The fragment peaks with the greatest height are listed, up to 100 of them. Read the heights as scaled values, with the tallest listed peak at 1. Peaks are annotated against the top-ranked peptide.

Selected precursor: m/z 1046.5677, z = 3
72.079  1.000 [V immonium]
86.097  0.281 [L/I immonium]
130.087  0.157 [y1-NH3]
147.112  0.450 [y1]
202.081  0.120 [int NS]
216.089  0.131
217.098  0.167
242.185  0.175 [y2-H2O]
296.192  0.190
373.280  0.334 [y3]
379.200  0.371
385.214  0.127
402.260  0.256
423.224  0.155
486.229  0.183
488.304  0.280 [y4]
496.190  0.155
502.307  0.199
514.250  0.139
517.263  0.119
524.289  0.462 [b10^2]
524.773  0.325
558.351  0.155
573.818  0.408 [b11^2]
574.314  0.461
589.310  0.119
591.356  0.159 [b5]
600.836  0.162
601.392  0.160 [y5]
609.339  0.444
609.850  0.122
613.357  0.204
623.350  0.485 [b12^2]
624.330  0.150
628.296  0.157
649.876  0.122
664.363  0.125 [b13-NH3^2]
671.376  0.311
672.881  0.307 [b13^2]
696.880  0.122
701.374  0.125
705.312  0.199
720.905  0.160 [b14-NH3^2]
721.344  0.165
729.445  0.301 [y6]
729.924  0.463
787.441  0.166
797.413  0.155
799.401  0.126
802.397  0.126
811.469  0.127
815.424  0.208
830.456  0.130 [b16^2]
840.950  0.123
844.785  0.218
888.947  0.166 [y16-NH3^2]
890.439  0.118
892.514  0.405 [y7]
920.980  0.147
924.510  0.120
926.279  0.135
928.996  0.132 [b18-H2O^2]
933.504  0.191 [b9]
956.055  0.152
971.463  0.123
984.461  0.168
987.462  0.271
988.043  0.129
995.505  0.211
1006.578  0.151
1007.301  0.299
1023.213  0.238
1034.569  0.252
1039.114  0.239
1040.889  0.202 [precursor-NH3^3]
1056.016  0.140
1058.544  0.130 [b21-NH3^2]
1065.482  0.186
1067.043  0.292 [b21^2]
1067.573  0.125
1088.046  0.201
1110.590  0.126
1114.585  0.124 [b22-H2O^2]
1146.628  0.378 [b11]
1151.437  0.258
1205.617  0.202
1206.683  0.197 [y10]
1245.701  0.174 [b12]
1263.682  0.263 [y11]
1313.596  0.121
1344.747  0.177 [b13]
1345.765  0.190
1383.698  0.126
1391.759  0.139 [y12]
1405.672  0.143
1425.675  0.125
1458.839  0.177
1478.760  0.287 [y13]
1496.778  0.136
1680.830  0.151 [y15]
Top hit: LQHLVGDGINVVVIDSSQGNSIYQIDLIK - 0.99
Modified residues: none
Monoisotopic mass: 3136.6768 Da
Precursor error: +1.4 ppm
Backbone bonds with an ion: 18 of 28
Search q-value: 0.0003
Observed mass: 3136.681 Da
Residues whose order the peaks leave open: L1-V5, G6-I9, D15-S16, N20-S21

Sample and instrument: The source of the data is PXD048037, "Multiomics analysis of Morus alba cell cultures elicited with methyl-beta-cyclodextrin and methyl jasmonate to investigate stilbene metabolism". Sample organism: Morus alba. Recorded for this sample: material: suspension culture cells; extract: total protein, phenol extraction, tryptic digest; time: 24 h. The protease here was trypsin. The fragmentation method was CID, and the measurements were made on 6550 iFunnel Q-TOF LC/MS.